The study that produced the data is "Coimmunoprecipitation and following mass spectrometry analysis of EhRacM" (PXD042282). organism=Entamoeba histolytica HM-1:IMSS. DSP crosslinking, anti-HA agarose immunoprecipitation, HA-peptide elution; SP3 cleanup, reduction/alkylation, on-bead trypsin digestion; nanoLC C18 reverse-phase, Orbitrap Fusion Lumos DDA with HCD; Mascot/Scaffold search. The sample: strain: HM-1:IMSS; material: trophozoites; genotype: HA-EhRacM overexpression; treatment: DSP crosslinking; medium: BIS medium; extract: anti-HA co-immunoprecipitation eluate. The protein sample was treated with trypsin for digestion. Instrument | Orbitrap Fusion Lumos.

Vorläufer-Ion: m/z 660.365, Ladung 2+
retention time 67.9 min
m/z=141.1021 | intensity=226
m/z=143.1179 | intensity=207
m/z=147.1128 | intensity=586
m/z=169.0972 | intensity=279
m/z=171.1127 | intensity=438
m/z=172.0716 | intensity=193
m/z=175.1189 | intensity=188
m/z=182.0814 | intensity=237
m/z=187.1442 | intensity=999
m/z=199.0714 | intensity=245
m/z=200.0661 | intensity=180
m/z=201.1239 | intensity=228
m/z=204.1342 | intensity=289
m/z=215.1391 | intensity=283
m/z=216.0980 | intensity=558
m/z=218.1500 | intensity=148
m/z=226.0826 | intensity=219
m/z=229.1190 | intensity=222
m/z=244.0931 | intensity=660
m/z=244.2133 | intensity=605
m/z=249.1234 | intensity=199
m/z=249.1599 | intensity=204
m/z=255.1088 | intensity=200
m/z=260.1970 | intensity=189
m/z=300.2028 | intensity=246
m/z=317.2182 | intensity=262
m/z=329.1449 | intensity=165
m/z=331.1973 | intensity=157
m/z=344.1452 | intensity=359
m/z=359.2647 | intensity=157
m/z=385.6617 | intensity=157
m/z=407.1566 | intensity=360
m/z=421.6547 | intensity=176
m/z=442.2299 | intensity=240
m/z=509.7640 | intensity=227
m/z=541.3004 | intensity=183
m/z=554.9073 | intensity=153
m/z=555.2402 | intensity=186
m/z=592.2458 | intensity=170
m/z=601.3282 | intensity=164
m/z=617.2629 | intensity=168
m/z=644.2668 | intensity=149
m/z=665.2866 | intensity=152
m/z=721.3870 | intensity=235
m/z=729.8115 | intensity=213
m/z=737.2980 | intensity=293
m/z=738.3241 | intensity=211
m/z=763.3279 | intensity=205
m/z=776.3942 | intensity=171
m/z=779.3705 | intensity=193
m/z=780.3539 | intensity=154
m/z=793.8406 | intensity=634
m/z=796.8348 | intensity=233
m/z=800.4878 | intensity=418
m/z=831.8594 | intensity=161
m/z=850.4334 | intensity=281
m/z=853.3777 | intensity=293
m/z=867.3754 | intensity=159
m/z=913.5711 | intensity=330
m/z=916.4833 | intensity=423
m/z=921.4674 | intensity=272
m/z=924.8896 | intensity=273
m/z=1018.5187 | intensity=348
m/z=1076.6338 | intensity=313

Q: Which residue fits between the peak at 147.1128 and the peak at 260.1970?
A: Observed difference: 113.0842. Matching residue: leucine or isoleucine (L/I). Residue mass: 113.0841.

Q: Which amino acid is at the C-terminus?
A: Lysine [K].

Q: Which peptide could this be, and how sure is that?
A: NEYINDVLVIK
Conf.: 99%

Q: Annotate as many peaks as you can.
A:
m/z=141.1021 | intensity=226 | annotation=unassigned
m/z=143.1179 | intensity=207 | annotation=unassigned
m/z=147.1128 | intensity=586 | annotation=y1
m/z=169.0972 | intensity=279 | annotation=unassigned
m/z=171.1127 | intensity=438 | annotation=unassigned
m/z=172.0716 | intensity=193 | annotation=unassigned
m/z=175.1189 | intensity=188 | annotation=unassigned
m/z=182.0814 | intensity=237 | annotation=unassigned
m/z=187.1442 | intensity=999 | annotation=unassigned
m/z=199.0714 | intensity=245 | annotation=unassigned
m/z=200.0661 | intensity=180 | annotation=unassigned
m/z=201.1239 | intensity=228 | annotation=unassigned
m/z=204.1342 | intensity=289 | annotation=unassigned
m/z=215.1391 | intensity=283 | annotation=unassigned
m/z=216.0980 | intensity=558 | annotation=a2
m/z=218.1500 | intensity=148 | annotation=unassigned
m/z=226.0826 | intensity=219 | annotation=b2-H2O
m/z=229.1190 | intensity=222 | annotation=unassigned
m/z=244.0931 | intensity=660 | annotation=b2
m/z=244.2133 | intensity=605 | annotation=unassigned
m/z=249.1234 | intensity=199 | annotation=unassigned
m/z=249.1599 | intensity=204 | annotation=unassigned
m/z=255.1088 | intensity=200 | annotation=unassigned
m/z=260.1970 | intensity=189 | annotation=y2
m/z=300.2028 | intensity=246 | annotation=unassigned
m/z=317.2182 | intensity=262 | annotation=unassigned
m/z=329.1449 | intensity=165 | annotation=int NDV
m/z=331.1973 | intensity=157 | annotation=unassigned
m/z=344.1452 | intensity=359 | annotation=unassigned
m/z=359.2647 | intensity=157 | annotation=y3
m/z=385.6617 | intensity=157 | annotation=unassigned
m/z=407.1566 | intensity=360 | annotation=b3
m/z=421.6547 | intensity=176 | annotation=unassigned
m/z=442.2299 | intensity=240 | annotation=int INDV
m/z=509.7640 | intensity=227 | annotation=unassigned
m/z=541.3004 | intensity=183 | annotation=unassigned
m/z=554.9073 | intensity=153 | annotation=unassigned
m/z=555.2402 | intensity=186 | annotation=unassigned
m/z=592.2458 | intensity=170 | annotation=unassigned
m/z=601.3282 | intensity=164 | annotation=unassigned
m/z=617.2629 | intensity=168 | annotation=b5-NH3
m/z=644.2668 | intensity=149 | annotation=unassigned
m/z=665.2866 | intensity=152 | annotation=unassigned
m/z=721.3870 | intensity=235 | annotation=unassigned
m/z=729.8115 | intensity=213 | annotation=unassigned
m/z=737.2980 | intensity=293 | annotation=unassigned
m/z=738.3241 | intensity=211 | annotation=unassigned
m/z=763.3279 | intensity=205 | annotation=unassigned
m/z=776.3942 | intensity=171 | annotation=unassigned
m/z=779.3705 | intensity=193 | annotation=unassigned
m/z=780.3539 | intensity=154 | annotation=unassigned
m/z=793.8406 | intensity=634 | annotation=unassigned
m/z=796.8348 | intensity=233 | annotation=unassigned
m/z=800.4878 | intensity=418 | annotation=y7
m/z=831.8594 | intensity=161 | annotation=unassigned
m/z=850.4334 | intensity=281 | annotation=unassigned
m/z=853.3777 | intensity=293 | annotation=unassigned
m/z=867.3754 | intensity=159 | annotation=unassigned
m/z=913.5711 | intensity=330 | annotation=y8
m/z=916.4833 | intensity=423 | annotation=unassigned
m/z=921.4674 | intensity=272 | annotation=unassigned
m/z=924.8896 | intensity=273 | annotation=unassigned
m/z=1018.5187 | intensity=348 | annotation=unassigned
m/z=1076.6338 | intensity=313 | annotation=y9

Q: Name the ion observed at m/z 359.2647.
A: That's y3 at m/z 359.2647, in other words the last 3 residues (VIK), charge 1+.

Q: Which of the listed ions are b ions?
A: b2 and b3.